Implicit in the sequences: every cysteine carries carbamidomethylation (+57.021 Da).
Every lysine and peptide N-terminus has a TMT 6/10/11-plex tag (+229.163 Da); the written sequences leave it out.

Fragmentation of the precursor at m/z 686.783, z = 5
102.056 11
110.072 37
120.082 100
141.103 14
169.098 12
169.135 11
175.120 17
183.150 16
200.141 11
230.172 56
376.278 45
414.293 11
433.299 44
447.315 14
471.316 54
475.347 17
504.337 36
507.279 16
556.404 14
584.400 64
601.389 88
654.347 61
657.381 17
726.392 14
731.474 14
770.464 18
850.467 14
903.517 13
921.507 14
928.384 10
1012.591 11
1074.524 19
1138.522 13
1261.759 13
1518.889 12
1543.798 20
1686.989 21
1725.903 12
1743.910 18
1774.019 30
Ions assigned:
y1 376.278
y2 433.299
y3 504.337
y4 601.389
y8 1261.759
y11 1518.889
y13 1686.989
y14 1774.019
y16^2 1012.591
b2 414.293
b3 471.316
b4 584.400
b5 731.474
b7 903.517
b13 1543.798
b15 1743.910
b15-H2O 1725.903
a4 556.404
int. PA-CO 141.103
int. PA 169.098
imm(H) 110.072
imm(F) 120.082
cleaved tag 230.172
Best match: ALGIFGDSVTTDHISPAGSIKDTSPAGK
Estimated probability: 99%
Chemical formula: C143[13C]12H252N35[15N]3O48
Protein match: Aconitate hydratase (acnA, Q0K8F1)
Precursor neutral mass: 3428.879 Da

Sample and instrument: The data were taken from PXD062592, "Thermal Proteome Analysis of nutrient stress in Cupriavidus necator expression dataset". Derived from Cupriavidus necator H16. Sample details: strain: H16; material: cells. The enzyme used for digestion was trypsin. Instrument = Q Exactive. Processing: isotope clusters collapsed and converted to charge 1; other peaks left as measured.